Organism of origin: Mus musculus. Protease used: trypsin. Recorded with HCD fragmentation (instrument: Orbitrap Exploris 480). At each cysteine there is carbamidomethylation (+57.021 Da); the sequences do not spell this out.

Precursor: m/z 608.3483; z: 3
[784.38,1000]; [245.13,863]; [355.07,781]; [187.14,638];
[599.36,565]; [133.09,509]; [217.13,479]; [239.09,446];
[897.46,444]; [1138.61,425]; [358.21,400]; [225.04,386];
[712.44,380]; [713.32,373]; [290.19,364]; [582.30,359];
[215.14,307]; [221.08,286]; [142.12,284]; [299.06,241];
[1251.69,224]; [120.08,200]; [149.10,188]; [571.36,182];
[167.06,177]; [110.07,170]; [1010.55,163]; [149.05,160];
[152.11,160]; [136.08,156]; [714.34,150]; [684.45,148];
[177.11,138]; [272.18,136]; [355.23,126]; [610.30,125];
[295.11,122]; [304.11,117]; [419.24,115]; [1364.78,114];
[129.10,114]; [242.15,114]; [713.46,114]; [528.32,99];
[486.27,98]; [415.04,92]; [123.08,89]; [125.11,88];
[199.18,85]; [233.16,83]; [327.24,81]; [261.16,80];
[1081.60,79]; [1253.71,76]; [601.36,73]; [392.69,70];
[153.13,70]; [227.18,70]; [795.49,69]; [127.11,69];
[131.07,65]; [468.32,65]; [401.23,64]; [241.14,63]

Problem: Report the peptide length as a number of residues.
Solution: A total of 16 residues.

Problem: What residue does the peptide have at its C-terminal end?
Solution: K, that is, lysine.

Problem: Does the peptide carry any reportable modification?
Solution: Yes. Mods: a heavy SILAC label on K16.

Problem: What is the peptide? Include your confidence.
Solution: LTPFILGALIAMYEHK[+6.0201]
P(correct): 0.99

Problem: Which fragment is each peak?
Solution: H immonium 110.07, F immonium 120.08, Y immonium 136.08, y1 153.13, a2 187.14, b2 215.14, int. LGA 242.15, y2-H2O 272.18, y2 290.19, int. ILGA 355.23, int. PFI 358.21, y6²⁺ 392.69, y3-H2O 401.23, y3 419.24, y4 582.30, int. PFILGA 599.36, y6 784.38, y7 897.46, y8 1010.55, y10 1138.61, y11 1251.69, y12 1364.78

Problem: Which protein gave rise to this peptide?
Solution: Glucose-6-phosphate isomerase (Gpi, P06745), residues 482 to 497.

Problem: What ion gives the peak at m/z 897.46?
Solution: That peak, m/z 897.46, is y7: the last 7 residues (IAMYEHK), charge 1+.